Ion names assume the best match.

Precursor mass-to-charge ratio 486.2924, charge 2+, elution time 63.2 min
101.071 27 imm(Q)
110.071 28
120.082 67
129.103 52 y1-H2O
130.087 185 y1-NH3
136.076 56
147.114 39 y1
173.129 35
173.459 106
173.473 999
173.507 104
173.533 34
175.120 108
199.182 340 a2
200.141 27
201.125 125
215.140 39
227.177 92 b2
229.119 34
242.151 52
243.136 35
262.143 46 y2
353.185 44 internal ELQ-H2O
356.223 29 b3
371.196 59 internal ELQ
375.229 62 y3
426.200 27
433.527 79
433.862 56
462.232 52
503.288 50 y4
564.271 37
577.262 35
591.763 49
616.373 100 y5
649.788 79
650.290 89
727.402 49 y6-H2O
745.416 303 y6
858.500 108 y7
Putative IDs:
1. LLELQIDK [very high]
Modified residues: none | Molecular formula: C44H78N10O14 | Calculated mass: 970.5699 Da | Intensity explained: 40% | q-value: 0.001 | Observed mass: 970.570 Da

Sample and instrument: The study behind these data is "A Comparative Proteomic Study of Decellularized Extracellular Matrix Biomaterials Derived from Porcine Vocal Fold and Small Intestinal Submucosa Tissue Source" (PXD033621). Source organism: Sus scrofa. Cleavage enzyme: trypsin. The mass spectrometer used for acquisition was Orbitrap Fusion.